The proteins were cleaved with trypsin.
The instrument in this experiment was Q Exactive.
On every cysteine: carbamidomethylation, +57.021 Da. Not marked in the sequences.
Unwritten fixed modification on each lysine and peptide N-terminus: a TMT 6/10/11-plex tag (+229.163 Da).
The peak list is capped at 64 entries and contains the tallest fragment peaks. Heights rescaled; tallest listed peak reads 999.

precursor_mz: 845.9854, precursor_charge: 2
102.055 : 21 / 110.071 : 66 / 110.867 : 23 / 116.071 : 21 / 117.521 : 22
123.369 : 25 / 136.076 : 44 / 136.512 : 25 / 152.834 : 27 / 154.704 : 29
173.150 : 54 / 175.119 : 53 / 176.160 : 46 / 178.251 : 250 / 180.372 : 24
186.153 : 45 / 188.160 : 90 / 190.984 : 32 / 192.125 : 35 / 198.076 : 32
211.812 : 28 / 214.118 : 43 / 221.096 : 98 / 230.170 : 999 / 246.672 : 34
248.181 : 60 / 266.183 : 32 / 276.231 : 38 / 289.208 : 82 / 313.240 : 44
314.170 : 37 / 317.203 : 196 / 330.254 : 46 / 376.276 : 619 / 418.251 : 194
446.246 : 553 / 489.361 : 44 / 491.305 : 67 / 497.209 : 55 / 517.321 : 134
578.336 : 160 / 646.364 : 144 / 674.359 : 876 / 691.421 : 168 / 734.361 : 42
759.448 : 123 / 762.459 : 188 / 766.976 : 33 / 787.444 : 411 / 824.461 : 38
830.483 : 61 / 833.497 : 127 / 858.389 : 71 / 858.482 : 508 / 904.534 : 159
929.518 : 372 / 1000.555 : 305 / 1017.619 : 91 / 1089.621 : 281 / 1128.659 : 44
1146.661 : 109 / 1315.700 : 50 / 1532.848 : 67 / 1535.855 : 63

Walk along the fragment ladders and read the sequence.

Neutral precursor mass: 1689.956 Da, from m/z 845.9854 at charge 2+.

y series from the C-terminal end, starting value H2O + H+ (19.018):
y1 376.276: +357.258 = K(+229.16)
y2 491.305: +115.029 = D
y3 578.336: +87.031 = S
y4 691.421: +113.085 = L/I
y5 762.459: +71.038 = A
y6 833.497: +71.038 = A
y7 904.534: +71.037 = A
y8 1017.619: +113.085 = L/I
y9 1146.661: +129.042 = E
Last y ion to whole peptide (MH+): 544.30 = a gap that may be E + W, after taking off the terminal +229.16 (this step gives no order)

The b series is read from the N-terminus and starts from a proton (1.007):
b1 317.203: +316.196 = S with the terminal +229.16
b2 446.246: +129.043 = E
b4 674.359: +228.113 = a gap that may be D + L/I, or E + V, or M + P (this step gives no order)
b5 787.444: +113.085 = L/I
b6 858.482: +71.038 = A
b7 929.518: +71.036 = A
b8 1000.555: +71.037 = A
b(n) 1315.700: +315.145 = a gap of unknown composition
Taking water and the last b ion from MH+ leaves 357.25 = K(+229.16)

From b 446.246, y 1146.661 and the neutral mass: 99.06 = V

The spectrum is assigned to SEVELAAALSDK, calculated mass 1689.955 Da. The ladders do not distinguish L from I.

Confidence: almost certain, 99%
Peak annotations: 376.276: y1 | 491.305: y2 | 578.336: y3 | 691.421: y4 | 762.459: y5 | 833.497: y6 | 904.534: y7 | 1017.619: y8 | 1146.661: y9 | 317.203: b1 | 446.246: b2 | 674.359: b4 | 787.444: b5 | 858.482: b6 | 929.518: b7 | 1000.555: b8 | 1315.700: b11 | 1128.659: y9-H2O | 289.208: a1 | 418.251: a2 | 517.321: a3 | 646.364: a4 | 759.448: a5 | 830.483: a6 | 214.118: int AAA | 314.170: int ELA | 102.055: imm. E | 230.170: whole tag